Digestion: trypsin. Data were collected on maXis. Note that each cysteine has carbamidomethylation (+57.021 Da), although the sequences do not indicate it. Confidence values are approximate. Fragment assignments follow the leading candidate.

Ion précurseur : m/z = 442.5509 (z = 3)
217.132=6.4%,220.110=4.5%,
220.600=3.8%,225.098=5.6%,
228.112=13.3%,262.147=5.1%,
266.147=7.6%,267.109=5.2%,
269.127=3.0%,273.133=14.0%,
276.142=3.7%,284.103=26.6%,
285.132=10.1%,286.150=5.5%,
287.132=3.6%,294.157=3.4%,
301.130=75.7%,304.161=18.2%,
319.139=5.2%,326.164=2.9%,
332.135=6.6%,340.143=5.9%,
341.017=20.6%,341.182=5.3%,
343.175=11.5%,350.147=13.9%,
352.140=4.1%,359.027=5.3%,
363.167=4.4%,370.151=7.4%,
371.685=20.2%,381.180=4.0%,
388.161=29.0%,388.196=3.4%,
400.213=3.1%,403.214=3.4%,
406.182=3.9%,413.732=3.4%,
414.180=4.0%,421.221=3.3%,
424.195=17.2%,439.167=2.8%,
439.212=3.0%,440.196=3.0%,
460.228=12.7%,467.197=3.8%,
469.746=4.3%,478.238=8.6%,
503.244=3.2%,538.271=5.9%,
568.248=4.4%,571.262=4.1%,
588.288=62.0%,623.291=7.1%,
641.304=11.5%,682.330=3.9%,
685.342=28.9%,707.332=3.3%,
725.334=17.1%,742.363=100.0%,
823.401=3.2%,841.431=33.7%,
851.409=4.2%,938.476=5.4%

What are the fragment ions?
{"304.16": "y_2 +ER", "588.29": "y_4 +FH", "685.34": "y_5 +P", "343.18": "y_5^2", "742.36": "y_6 +G", "371.69": "y_6^2", "841.43": "y_7 +V", "421.22": "y_7^2", "938.48": "y_8 +P", "469.75": "y_8^2", "388.20": "y_10^3 +HS", "301.13": "b_2 +YH", "388.16": "b_3 +S", "641.30": "b_6 +PVG", "286.15": "y_2-H2O", "287.13": "y_2-NH3", "424.20": "y_3-NH3", "571.26": "y_4-NH3", "725.33": "y_6-NH3", "370.15": "b_3-H2O", "623.29": "b_6-H2O", "273.13": "a_2", "225.10": "int. HS", "267.11": "int. HE", "285.13": "int. FH", "341.18": "int. SPVG", "414.18": "int. FHE", "439.21": "int. GPFH"}

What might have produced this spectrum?
YHSPVGPFHER (99%)